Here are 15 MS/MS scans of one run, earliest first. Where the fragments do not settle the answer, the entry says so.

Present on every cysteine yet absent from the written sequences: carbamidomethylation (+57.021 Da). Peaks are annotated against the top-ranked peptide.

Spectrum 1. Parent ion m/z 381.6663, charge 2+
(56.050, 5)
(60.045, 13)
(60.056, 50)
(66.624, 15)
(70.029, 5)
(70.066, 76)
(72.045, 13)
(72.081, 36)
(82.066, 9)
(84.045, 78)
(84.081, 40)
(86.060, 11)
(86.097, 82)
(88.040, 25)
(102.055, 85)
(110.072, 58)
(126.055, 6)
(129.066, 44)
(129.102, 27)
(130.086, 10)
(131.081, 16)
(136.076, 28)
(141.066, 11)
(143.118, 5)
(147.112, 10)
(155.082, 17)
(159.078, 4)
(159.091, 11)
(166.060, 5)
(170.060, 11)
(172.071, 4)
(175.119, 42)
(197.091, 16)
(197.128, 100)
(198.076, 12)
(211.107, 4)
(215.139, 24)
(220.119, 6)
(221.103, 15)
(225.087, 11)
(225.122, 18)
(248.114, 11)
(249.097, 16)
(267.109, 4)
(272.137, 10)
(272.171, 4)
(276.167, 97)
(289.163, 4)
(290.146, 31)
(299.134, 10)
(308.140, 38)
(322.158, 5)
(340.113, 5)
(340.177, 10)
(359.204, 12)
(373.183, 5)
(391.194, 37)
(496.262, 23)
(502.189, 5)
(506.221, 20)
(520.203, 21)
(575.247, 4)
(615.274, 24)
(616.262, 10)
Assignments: -
Putative peptide: unassigned

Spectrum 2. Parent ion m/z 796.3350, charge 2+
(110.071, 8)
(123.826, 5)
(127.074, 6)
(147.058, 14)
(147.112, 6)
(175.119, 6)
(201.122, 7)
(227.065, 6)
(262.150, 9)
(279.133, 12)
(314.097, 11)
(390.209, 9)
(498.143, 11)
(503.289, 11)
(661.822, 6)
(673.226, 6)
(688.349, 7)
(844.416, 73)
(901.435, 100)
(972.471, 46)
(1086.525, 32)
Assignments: -
Putative peptide: no confident match

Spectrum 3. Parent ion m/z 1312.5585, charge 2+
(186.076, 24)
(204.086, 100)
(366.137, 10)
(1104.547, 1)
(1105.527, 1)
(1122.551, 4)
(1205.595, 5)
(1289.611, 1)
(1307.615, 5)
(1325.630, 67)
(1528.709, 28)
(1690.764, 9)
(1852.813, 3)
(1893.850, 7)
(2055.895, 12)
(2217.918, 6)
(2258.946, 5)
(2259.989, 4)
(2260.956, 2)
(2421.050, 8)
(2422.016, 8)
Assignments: -
Putative peptide: no confident match

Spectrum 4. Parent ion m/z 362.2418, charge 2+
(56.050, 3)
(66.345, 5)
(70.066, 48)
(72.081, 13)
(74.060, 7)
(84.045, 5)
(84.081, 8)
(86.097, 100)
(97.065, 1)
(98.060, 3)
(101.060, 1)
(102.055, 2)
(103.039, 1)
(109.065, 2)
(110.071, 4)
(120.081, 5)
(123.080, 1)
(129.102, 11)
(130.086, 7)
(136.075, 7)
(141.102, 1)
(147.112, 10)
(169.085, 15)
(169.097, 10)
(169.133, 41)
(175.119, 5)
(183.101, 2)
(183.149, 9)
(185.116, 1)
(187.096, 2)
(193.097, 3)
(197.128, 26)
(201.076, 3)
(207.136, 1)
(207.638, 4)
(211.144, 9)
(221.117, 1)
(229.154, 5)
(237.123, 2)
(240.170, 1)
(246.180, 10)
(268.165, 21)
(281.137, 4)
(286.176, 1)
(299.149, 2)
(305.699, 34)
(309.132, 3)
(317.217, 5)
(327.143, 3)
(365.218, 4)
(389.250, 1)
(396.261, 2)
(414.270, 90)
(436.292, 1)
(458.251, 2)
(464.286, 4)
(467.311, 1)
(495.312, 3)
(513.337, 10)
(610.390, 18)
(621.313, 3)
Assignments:
y1 +K	147.112
y2 +V	246.180
y3 +A	317.217
y4 +P	414.270
y4(2+)	207.638
y5 +V	513.337
y6 +P	610.390
y6(2+)	305.699
b2 +LP	211.144
y1-H2O	129.102
y1-NH3	130.086
y2-NH3	229.154
y4-H2O	396.261
b4-H2O	389.250
a2	183.149
internal PA-CO	141.102
internal PA	169.097
internal PV-CO	169.133
internal PV	197.128
internal VPA	268.165
internal PVPA	365.218
internal PVPAV	464.286
Imm-P	70.066
Imm-V	72.081
Imm-K-NH3	84.081
Imm-L/I	86.097
Putative peptide: LPVPAVK (confidence 90%)
Modified residues: none
Intensity explained: 82%
Source protein: Carnitine O-palmitoyltransferase 1, liver isoform (Cpt1a, P97742)
Position in protein: 174-180

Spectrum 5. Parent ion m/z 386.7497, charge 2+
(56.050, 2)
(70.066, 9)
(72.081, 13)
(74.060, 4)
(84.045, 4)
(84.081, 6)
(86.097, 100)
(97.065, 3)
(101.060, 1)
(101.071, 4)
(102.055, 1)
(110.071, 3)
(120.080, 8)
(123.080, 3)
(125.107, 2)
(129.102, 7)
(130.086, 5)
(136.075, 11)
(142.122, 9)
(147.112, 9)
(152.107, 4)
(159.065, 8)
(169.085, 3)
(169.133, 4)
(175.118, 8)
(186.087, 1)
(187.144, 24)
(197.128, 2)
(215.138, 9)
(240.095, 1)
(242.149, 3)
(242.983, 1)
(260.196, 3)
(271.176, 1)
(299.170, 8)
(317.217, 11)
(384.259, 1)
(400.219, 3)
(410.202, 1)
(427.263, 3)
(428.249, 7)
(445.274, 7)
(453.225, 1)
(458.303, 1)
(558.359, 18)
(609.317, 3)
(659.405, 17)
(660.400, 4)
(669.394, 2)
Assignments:
y1 +K	147.112
y2 +L	260.196
y3 +G	317.217
y4 +Q	445.274
y5 +I	558.359
y6 +T	659.405
b2 +LT	215.138
y1-H2O	129.102
y1-NH3	130.086
y4-H2O	427.263
y4-NH3	428.249
b2-H2O	197.128
a2	187.144
internal QG	186.087
internal IQ	242.149
internal IQG	299.170
internal TIQG	400.219
Imm-T	74.060
Imm-Q-NH3	84.045
Imm-K-NH3	84.081
Imm-L/I	86.097
Imm-Q	101.071
Putative peptide: LTIQGLK (confidence 98%)
Modified residues: none
Intensity explained: 70%
Source protein: Aconitate hydratase, mitochondrial (Aco2, Q99KI0)
Position in protein: 724-730

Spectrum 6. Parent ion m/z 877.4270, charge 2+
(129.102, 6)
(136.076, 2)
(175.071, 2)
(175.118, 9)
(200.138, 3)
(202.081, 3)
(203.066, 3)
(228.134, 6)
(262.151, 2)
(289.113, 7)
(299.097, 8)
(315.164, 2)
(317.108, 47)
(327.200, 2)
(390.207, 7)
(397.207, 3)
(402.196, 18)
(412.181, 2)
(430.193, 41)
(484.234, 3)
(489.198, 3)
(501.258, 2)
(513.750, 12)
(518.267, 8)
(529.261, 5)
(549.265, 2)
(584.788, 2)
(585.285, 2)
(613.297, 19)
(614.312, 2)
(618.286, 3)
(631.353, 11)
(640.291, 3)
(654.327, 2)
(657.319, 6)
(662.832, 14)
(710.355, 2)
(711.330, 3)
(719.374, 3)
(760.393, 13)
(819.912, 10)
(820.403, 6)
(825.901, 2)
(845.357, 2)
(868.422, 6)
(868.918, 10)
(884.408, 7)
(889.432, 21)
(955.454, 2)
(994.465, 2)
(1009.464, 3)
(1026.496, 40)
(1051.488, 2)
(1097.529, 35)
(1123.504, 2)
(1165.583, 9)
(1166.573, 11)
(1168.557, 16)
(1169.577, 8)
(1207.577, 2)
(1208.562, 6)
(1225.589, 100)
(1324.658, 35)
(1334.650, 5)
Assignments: -
Putative peptide: unassigned

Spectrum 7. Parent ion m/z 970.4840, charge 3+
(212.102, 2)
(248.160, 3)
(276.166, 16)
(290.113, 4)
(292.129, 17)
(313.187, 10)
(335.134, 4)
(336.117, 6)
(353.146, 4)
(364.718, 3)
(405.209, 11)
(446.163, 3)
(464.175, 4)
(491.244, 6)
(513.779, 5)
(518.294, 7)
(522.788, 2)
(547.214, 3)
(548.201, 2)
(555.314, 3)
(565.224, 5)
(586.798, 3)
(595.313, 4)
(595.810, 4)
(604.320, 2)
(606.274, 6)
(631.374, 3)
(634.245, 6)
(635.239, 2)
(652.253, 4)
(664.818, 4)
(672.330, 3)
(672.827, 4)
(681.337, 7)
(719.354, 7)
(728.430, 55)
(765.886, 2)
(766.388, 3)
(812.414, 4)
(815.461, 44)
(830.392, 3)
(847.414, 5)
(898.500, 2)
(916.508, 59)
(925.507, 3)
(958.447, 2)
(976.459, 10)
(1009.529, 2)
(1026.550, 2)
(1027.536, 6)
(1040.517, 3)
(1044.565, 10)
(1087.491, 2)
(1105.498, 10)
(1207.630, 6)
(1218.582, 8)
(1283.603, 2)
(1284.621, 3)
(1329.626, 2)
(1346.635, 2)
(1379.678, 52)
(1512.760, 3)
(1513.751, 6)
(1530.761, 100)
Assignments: -
Putative peptide: not identified

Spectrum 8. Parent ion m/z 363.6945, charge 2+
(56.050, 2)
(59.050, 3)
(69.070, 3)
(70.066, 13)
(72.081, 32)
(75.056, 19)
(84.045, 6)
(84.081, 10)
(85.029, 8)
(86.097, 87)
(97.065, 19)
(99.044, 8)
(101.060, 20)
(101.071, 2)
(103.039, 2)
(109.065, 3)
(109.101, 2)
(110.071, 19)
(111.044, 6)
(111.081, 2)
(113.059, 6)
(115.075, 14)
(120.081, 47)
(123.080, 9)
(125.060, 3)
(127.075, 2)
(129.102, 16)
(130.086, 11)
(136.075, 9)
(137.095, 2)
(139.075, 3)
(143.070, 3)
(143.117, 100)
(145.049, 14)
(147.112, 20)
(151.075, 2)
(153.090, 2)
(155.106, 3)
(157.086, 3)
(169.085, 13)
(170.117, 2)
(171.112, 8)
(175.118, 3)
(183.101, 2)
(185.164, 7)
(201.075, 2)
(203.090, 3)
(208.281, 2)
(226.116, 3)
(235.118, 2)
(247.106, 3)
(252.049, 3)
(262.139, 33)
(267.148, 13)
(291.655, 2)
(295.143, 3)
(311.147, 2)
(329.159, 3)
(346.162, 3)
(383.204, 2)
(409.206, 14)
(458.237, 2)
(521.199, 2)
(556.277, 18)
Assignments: -
Putative peptide: unidentified

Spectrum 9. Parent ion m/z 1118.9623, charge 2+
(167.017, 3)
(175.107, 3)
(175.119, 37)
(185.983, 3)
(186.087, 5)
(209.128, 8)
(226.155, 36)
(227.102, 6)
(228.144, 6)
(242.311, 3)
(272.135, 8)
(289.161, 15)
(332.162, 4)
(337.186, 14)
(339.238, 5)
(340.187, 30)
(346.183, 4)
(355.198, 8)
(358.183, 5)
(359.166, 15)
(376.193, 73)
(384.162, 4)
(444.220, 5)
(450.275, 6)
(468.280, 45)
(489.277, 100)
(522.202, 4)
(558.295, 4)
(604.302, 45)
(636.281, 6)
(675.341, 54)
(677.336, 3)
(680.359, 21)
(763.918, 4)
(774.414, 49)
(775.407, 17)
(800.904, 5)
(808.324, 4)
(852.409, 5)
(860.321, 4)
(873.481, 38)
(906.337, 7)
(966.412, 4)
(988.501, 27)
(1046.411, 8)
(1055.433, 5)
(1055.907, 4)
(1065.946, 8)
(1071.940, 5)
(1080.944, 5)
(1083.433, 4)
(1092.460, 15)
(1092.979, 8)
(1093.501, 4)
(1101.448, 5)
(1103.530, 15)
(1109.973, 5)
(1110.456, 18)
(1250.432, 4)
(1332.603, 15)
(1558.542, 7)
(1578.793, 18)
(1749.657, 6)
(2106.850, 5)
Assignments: -
Putative peptide: no reliable match

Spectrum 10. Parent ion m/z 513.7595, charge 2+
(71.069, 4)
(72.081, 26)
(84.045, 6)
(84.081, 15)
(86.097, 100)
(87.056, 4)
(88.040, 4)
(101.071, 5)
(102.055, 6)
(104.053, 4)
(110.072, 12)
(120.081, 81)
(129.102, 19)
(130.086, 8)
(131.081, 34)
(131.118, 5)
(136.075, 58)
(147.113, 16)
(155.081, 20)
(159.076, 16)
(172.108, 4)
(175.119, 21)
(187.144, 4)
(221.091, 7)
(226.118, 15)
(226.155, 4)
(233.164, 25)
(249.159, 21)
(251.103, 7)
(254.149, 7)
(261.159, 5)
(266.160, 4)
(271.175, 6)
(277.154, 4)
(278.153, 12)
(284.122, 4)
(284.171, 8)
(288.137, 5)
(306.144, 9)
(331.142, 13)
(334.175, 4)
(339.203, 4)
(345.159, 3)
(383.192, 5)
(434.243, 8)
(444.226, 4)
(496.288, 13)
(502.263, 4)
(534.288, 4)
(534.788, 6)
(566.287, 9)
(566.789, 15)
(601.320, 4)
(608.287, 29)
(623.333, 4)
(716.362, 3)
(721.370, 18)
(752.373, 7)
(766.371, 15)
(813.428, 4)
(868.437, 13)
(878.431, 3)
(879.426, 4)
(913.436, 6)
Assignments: -
Putative peptide: no peptide assigned

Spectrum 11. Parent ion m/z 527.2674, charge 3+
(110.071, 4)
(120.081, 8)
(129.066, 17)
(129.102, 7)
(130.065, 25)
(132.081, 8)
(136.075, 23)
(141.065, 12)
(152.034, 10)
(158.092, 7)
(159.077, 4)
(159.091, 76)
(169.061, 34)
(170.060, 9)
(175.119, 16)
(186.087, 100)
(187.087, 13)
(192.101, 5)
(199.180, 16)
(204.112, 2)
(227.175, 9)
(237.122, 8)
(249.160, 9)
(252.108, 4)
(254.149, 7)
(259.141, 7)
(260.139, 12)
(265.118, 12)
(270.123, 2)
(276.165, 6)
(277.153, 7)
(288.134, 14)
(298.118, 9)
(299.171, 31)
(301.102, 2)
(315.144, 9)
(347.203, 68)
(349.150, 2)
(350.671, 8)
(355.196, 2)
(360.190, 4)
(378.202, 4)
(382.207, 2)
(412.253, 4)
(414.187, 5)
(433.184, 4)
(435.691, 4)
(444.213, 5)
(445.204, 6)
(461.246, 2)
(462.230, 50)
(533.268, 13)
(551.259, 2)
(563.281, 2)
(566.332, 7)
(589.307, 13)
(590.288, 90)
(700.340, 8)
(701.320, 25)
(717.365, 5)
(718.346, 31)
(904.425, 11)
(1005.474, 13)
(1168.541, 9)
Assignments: -
Putative peptide: no peptide assigned

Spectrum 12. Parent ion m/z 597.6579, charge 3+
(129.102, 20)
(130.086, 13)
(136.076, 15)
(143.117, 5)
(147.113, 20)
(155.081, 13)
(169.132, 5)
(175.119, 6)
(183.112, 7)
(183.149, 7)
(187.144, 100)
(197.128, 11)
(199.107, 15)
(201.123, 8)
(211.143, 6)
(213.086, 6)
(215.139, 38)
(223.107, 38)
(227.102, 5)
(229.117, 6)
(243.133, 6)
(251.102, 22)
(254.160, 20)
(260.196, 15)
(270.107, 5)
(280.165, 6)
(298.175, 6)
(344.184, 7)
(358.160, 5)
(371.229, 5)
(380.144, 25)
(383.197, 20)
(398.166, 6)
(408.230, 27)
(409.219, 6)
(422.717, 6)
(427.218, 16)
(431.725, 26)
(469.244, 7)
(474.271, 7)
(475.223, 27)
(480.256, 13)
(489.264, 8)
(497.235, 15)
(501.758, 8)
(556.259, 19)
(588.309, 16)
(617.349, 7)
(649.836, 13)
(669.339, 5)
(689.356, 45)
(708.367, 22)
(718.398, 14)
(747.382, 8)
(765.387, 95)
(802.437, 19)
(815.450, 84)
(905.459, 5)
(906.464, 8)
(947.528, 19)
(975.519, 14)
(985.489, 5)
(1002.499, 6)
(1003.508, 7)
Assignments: -
Putative peptide: unassigned

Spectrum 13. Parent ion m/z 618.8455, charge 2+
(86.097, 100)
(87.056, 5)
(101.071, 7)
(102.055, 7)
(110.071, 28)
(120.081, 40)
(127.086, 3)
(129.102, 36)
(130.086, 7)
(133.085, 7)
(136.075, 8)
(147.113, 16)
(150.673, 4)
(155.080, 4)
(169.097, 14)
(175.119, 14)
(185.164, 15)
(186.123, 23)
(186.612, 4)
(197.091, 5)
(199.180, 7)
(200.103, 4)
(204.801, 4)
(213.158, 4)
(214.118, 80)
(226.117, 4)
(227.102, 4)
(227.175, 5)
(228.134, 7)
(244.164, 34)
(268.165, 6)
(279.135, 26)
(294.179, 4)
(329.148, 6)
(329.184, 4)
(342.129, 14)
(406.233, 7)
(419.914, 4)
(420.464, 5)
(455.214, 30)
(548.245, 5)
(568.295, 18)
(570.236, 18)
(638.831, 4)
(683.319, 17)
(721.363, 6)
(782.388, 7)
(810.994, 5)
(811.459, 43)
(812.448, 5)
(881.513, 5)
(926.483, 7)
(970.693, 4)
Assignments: -
Putative peptide: no peptide assigned

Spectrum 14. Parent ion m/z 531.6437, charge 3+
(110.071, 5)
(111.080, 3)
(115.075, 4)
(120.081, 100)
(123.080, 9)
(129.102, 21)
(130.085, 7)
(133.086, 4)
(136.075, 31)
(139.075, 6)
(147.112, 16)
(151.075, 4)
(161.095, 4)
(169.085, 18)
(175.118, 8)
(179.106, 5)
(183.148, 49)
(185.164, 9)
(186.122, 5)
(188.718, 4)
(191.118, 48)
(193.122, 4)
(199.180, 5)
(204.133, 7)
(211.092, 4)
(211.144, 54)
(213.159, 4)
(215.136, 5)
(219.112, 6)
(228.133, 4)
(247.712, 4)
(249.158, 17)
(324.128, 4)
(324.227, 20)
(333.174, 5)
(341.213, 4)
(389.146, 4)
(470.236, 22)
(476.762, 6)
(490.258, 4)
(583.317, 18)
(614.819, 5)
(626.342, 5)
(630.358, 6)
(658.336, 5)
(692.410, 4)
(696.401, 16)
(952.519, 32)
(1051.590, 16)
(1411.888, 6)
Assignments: -
Putative peptide: no peptide assigned

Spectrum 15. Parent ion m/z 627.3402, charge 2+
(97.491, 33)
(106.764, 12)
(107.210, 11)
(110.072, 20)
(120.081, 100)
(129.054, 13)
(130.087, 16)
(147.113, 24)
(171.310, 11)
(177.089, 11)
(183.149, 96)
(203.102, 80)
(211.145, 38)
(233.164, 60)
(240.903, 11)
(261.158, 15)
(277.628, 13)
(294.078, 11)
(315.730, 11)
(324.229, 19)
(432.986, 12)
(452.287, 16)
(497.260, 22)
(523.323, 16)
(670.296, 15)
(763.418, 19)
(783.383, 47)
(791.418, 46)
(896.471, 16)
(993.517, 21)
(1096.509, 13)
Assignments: -
Putative peptide: unidentified

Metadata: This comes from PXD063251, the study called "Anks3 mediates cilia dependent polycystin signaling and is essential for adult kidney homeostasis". The material is from Mus musculus. Anti-Anks3 immunoprecipitation with Protein G magnetic beads; SDS-PAGE, 75 kDa band excised, in-gel reduction, alkylation and trypsin digestion; nanoACQUITY C18 nanoLC, Orbitrap HCD MS/MS, label-free quantitation, triplicate injections. The protease here was trypsin. These spectra were measured on Q Exactive Plus.